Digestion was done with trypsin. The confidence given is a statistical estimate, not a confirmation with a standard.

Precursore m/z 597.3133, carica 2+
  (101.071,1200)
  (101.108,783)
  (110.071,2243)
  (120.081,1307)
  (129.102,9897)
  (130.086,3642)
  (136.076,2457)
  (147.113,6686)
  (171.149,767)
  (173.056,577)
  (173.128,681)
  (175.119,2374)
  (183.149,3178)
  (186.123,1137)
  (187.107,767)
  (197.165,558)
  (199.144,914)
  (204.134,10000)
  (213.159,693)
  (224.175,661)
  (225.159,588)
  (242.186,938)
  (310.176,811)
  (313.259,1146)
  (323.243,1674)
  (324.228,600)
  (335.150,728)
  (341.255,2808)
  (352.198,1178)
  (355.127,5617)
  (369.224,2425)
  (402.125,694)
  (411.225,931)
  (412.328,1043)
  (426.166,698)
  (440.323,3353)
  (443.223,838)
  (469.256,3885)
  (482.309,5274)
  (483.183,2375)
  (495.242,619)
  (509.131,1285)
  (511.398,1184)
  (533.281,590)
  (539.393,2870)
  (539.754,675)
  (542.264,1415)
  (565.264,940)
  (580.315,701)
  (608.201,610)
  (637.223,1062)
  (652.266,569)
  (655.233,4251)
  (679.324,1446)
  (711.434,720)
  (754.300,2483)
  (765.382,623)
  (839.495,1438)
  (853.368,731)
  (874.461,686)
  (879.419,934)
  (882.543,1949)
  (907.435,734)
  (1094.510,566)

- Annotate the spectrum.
  m/z 147.113: y1
m/z 204.134: y2
m/z 355.127: y3
m/z 426.166: y4
m/z 483.183: y5
m/z 655.233: y7
m/z 754.300: y8
m/z 853.368: y9
m/z 242.186: b2
m/z 341.255: b3
m/z 440.323: b4
m/z 539.393: b5
m/z 711.434: b7
m/z 839.495: b9
m/z 129.102: y1-H2O
m/z 130.086: y1-NH3
m/z 186.123: y2-H2O
m/z 187.107: y2-NH3
m/z 637.223: y7-H2O
m/z 224.175: b2-H2O
m/z 225.159: b2-NH3
m/z 323.243: b3-H2O
m/z 324.228: b3-NH3
m/z 101.108: a1
m/z 313.259: a3
m/z 412.328: a4
m/z 511.398: a5
m/z 171.149: VV-CO internal
m/z 173.056: GD internal
m/z 199.144: VV internal
m/z 213.159: LV internal

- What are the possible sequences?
  KLVVVGDGAC[+47.9847]GK (confidence 0.90)

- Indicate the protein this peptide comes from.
  Rho-related GTP-binding protein RhoB (Rhob, P62746), residues 7 to 18.